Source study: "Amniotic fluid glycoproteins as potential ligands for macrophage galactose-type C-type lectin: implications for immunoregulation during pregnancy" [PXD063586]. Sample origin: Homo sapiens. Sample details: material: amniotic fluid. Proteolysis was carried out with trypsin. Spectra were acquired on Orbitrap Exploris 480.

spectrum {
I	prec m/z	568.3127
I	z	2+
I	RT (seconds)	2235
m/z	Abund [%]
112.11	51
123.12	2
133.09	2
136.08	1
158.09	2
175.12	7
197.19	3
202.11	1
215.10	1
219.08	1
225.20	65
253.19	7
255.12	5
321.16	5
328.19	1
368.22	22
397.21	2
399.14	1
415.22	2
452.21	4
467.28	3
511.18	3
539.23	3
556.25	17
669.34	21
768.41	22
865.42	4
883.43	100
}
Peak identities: 112.11 [a1] | 136.08 [immonium Y] | 158.09 [y1-NH3] | 175.12 [y1] | 215.10 [DV internal] | 219.08 [SM internal] | 225.20 [a2] | 253.19 [b2] | 321.16 [y2-NH3] | 328.19 [IDV internal] | 368.22 [b3] | 415.22 [DVIS internal] | 467.28 [b4] | 539.23 [y4-NH3] | 556.25 [y4] | 669.34 [y5] | 768.41 [y6] | 865.42 [y7-H2O] | 883.43 [y7]
Proposed peptide: [Delta:H(2)C(2)]-LIDVISMYR, probability 85%
Monoisotopic mass: 1134.6107 Da
Error: +0.1 ppm
Bond coverage: 5 of 8
Protein match: Apolipoprotein B-100 (APOB, P04114)
Position in protein: 4262-4270
Protein's organism: Homo sapiens
Measured neutral mass: 1134.611 Da